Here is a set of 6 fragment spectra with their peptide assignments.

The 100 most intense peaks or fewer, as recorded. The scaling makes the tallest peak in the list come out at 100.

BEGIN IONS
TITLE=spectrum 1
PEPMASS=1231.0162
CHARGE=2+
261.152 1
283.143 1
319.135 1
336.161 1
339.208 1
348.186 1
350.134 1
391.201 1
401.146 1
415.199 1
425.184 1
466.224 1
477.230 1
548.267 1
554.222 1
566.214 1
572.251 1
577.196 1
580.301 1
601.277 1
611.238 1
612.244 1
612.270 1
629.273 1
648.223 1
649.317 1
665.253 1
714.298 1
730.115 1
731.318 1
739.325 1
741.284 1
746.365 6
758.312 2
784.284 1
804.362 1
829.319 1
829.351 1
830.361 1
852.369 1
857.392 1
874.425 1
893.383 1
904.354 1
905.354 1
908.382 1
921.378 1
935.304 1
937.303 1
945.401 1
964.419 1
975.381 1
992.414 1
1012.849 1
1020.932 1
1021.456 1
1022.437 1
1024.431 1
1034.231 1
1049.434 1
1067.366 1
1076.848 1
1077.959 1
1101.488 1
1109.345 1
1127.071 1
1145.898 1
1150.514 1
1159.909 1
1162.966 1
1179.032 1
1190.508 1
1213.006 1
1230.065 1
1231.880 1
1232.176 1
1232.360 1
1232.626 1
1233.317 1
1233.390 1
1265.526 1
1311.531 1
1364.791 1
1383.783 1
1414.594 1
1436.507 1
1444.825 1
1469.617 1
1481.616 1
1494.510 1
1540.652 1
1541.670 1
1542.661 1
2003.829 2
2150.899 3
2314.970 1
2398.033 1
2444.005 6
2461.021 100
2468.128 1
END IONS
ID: FYFNGEYAGFDEM[+15.9949]QPTAESGGK - 90%
Monoisotopic mass: 2460.0216 Da; Taxon: Mus musculus; Neutral mass: 2460.018 Da
Assigned peaks: 261.152 y_3, 283.143 a_2, 348.186 y_4, 477.230 y_5, 548.267 y_6, 572.251 b_4, 601.277 a_5, 612.244 b_5-NH3, 629.273 b_5, 649.317 y_7, 741.284 b_6-NH3, 746.365 y_8, 758.312 b_6, 852.369 y_16²⁺, 857.392 y_9-NH3, 874.425 y_9, 893.383 a_7, 904.354 b_7-NH3, 905.354 b_7-NH3 13C, 908.382 y_17-NH3²⁺, 921.378 b_7, 945.401 y_18²⁺, 964.419 a_8, 975.381 b_8-NH3, 992.414 b_8, 1021.456 y_10, 1049.434 b_9, 1150.514 y_11, 1265.526 y_12, 1311.531 b_11, 1469.617 y_14, 1540.652 y_15, 2003.829 y_19, 2150.899 y_20, 2461.021 p

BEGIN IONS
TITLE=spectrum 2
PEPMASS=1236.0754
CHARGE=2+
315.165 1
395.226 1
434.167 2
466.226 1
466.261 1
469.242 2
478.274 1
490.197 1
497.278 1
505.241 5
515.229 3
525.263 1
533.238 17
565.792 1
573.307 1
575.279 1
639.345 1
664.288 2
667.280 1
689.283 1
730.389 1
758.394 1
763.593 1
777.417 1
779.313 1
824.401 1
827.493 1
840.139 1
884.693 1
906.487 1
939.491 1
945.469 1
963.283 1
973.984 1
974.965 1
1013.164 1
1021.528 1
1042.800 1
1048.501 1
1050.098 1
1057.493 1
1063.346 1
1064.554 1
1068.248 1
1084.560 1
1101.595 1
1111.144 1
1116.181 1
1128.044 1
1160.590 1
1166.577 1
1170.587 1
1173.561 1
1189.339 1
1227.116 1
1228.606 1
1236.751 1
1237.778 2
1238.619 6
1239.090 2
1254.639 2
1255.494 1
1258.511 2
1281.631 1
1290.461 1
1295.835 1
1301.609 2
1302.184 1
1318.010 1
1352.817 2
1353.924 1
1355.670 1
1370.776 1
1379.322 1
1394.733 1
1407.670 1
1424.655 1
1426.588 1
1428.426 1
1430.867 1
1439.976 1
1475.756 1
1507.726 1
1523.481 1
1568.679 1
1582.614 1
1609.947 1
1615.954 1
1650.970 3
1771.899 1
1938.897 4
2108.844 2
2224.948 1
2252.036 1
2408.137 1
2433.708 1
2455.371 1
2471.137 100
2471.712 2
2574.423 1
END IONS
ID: AM[+15.9949]SGAVPQDLAIFVEFDGC[+57.0215]NWK - 90%
Monoisotopic mass: 2470.1297 Da; Taxon: Mus musculus; Neutral mass: 2470.136 Da
Assigned peaks: 434.167 b_5, 469.242 b_6-CH4SO, 505.241 a_6, 515.229 b_6-H2O, 533.238 b_6, 664.288 y_5, 779.313 y_6, 1057.493 b_11, 1170.587 b_12, 1938.897 y_16, 2471.137 p

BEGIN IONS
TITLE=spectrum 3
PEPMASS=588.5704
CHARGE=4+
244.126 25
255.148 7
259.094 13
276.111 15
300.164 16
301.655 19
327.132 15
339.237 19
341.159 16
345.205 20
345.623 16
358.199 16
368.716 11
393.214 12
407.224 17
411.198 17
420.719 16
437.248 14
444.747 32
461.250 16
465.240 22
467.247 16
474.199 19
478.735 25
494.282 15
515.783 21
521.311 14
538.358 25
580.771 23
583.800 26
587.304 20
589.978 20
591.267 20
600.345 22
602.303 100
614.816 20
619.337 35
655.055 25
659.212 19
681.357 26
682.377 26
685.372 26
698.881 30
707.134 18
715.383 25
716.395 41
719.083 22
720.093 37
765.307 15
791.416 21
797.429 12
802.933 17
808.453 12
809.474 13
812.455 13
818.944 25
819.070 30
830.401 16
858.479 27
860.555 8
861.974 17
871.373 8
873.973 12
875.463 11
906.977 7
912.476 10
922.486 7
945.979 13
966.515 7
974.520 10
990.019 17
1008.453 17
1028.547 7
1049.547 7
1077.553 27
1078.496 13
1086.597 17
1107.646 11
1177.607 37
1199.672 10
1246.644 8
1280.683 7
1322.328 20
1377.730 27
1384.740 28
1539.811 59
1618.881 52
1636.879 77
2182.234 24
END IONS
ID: [+42.0106]-SVVHHLPPGWLLDHLSFINK - 90%
Monoisotopic mass: 2350.2586 Da; Taxon: Mus musculus; Neutral mass: 2350.252 Da
Assigned peaks: 244.126 y_2-NH3, 301.655 b_5²⁺, 341.159 int. PGW, 358.199 b_6²⁺, 437.248 a_4, 465.240 b_4, 478.735 y_8-NH3²⁺, 521.311 y_4, 600.345 y_10²⁺, 602.303 b_5, 715.383 b_6, 812.455 b_7, 818.944 y_14²⁺, 858.479 y_7, 906.977 b_16-H2O²⁺, 966.515 b_9, 1086.597 y_9, 1199.672 y_10, 1539.811 y_13, 1618.881 y_14-H2O, 1636.879 y_14

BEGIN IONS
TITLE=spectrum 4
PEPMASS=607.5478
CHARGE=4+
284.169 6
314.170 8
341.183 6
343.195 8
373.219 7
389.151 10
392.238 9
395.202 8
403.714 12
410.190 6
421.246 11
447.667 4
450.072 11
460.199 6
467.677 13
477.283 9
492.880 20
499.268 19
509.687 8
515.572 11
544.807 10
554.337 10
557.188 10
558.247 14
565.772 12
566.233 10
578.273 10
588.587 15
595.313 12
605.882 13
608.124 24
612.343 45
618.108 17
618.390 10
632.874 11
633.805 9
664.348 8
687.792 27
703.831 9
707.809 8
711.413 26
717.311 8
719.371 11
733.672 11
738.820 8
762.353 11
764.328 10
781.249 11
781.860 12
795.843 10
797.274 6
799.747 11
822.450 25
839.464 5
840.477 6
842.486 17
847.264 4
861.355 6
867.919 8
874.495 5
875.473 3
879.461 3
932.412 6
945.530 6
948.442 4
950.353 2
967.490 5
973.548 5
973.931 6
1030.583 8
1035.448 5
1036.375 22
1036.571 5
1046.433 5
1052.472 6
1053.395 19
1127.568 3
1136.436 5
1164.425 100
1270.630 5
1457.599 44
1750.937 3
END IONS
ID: TEHC[+57.0215]PHC[+57.0215]NQPITLQVLSQHK - 90%
Monoisotopic mass: 2426.1583 Da; Taxon: Mus musculus; Neutral mass: 2426.162 Da
Assigned peaks: 284.169 y_2, 343.195 int. TLQ, 395.202 y_3-NH3, 499.268 y_4, 509.687 b_8-H2O²⁺, 595.313 y_5-NH3, 612.343 y_5, 687.792 b_11²⁺, 711.413 y_6, 822.450 y_7-NH3, 839.464 y_7, 1036.375 b_8, 1036.571 y_9-NH3, 1136.436 a_9, 1164.425 b_9, 1457.599 b_12-H2O

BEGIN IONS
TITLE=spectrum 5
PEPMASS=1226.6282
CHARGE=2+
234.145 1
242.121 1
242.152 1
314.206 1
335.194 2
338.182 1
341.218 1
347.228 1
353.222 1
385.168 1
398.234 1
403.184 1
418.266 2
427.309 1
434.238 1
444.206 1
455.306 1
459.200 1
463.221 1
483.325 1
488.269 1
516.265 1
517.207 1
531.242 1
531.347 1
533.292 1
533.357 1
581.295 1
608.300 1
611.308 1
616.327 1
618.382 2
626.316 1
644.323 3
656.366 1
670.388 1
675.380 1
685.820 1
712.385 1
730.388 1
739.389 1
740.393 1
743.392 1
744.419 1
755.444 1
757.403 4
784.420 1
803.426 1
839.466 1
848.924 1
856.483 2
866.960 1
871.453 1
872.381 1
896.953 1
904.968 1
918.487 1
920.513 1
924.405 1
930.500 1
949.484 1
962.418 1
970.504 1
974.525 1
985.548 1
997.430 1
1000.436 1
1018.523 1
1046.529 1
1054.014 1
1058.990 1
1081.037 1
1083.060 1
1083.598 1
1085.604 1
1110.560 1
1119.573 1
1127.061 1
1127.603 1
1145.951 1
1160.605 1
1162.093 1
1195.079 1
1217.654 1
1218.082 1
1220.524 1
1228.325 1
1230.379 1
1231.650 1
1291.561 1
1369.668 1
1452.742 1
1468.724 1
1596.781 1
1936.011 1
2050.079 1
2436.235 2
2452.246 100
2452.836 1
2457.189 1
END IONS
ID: SLSDIQIVQVAC[+57.0215]GYYHSLALSK - 90%
Monoisotopic mass: 2451.2468 Da; Taxon: Mus musculus; Neutral mass: 2451.242 Da
Assigned peaks: 234.145 y_2, 347.228 y_3, 385.168 b_4-H2O, 403.184 b_4, 418.266 y_4, 488.269 a_5, 516.265 b_5, 531.347 y_5, 616.327 a_6, 618.382 y_6, 626.316 b_6-H2O, 644.323 b_6, 739.389 b_7-H2O, 740.393 b_7-NH3, 755.444 y_7, 757.403 b_7, 839.466 b_8-NH3, 856.483 b_8, 904.968 y_16²⁺, 918.487 y_8, 1083.060 y_19²⁺, 1083.598 b_10, 1369.668 y_12, 1468.724 y_13, 1596.781 y_14, 2050.079 y_18, 2452.246 p

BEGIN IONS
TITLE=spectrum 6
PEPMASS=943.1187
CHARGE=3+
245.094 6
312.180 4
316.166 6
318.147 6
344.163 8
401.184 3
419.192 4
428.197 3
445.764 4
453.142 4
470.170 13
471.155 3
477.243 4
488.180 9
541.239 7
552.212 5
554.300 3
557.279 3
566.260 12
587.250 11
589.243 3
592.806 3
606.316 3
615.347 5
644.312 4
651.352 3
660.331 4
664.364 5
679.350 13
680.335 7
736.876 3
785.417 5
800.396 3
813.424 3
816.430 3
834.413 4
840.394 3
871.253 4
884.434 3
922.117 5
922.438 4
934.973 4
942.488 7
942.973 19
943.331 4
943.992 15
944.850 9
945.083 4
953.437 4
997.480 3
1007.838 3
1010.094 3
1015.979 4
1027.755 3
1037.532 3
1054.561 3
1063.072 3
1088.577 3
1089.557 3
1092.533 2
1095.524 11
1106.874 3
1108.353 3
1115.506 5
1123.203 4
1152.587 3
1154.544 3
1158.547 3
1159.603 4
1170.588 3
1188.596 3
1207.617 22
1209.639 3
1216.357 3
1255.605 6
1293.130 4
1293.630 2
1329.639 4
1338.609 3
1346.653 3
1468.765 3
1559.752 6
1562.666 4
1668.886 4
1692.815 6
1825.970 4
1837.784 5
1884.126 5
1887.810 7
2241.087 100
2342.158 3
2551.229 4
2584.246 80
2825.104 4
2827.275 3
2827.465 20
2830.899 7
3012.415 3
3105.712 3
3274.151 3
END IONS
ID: ENPM[+15.9949]VPIGC[+57.0215]LGTAAALTYGLYC[+57.0215]FHR - 90%
Monoisotopic mass: 2826.3292 Da; Taxon: Mus musculus; Neutral mass: 2826.334 Da
Assigned peaks: 312.180 y_2, 344.163 int. PM[+15.9949]V, 428.197 int. PIGC[+57.0215], 470.170 b_4-H2O, 471.155 b_4-NH3, 488.180 b_4, 554.300 int. PM[+15.9949]VPI, 587.250 b_5, 1015.979 y_18²⁺, 1115.506 y_8, 1170.588 y_21²⁺, 1329.639 y_10, 1338.609 b_13-H2O, 2241.087 y_20, 2584.246 y_23

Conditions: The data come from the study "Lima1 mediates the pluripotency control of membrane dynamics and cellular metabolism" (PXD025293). Sampled organism(s): Mus musculus. The proteins had been digested by trypsin. Analysis was carried out on timsTOF Pro. Fragment m/z values are singly charged equivalents where a charge could be assigned, and as recorded otherwise.